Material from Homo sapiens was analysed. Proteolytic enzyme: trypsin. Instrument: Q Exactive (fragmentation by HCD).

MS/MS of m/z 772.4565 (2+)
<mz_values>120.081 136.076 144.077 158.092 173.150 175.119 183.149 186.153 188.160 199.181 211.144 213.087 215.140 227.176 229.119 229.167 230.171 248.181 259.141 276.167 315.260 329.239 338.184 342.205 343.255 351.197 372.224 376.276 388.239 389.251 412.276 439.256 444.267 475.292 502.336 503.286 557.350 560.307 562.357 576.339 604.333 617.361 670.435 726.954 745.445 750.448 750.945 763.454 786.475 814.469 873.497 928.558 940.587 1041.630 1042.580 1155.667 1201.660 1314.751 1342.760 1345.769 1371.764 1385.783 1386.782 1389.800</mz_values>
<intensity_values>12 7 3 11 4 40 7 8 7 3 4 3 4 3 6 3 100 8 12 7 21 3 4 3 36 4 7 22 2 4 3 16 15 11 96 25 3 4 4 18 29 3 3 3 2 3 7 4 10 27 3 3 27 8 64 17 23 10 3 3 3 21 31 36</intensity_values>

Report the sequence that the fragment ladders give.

The precursor at m/z 772.4565 with charge 2+ has a neutral mass of 1542.898 Da.

We read the y series from the C-terminus, starting from water plus a proton (19.018):
y1 175.119: +156.101 = R
y2 276.167: +101.048 = T
y3 389.251: +113.084 = L/I
y4 502.336: +113.085 = L/I
y5 617.361: +115.025 = D
y? 940.587: +323.226 = a stretch of undetermined residues
y? 1041.630: +101.043 = T
y? 1201.660: +160.030 = C(+57.02)
Gap from the last y ion to MH+: 342.25 = L/I with the terminal +229.16

Stepping through the b ions from the N-terminus, beginning from a proton (1.007):
b1 343.255: +342.248 = L/I with the terminal +229.16
b2 503.286: +160.031 = C(+57.02)
b3 604.333: +101.047 = T
b5 814.469: +210.136 = a gap, perhaps L/I + P
b7 1042.580: +228.111 = a gap, perhaps D + L/I, or E + V, or M + P
b8 1155.667: +113.087 = L/I
End of the b ladder to MH+ - H2O: 370.23 = a stretch of undetermined residues

The complement of y 617.361 lies 113.08 from b 814.469: L/I

Reading, N- to C-terminus: (tmt)-LC(cam)T[210.136 Da]LDLLTR (unresolved stretches are given as masses). Leu and Ile weigh the same, so both are written L.

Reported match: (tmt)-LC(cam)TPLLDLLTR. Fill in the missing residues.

210.136 Da is PL, whose residues add up to 210.137.
Calculated mass 1542.901 Da; observed 1542.898 Da.

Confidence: almost certain, 99%
Fragment matches: 230.171 -> intact tag, 502.336 -> y4, 1042.580 -> b7, 175.119 -> y1, 343.255 -> b1, 604.333 -> b3, 814.469 -> b5, 940.587 -> y8, 503.286 -> b2, 1201.660 -> y10, 315.260 -> a1, 576.339 -> a3, 1155.667 -> b8, 439.256 -> int(PLLD), 259.141 -> y2-NH3, 475.292 -> a2, 158.092 -> y1-NH3, 786.475 -> a5, 1041.630 -> y9, 372.224 -> y3-NH3, 183.149 -> int(PL-CO), 276.167 -> y2, 229.119 -> int(LD), 763.454 -> prec-H2O++, 215.140 -> int(LT), 211.144 -> int(PL), 389.251 -> y3, 199.181 -> int(LL-CO), 617.361 -> y5, 342.205 -> int(LLD), 227.176 -> int(LL)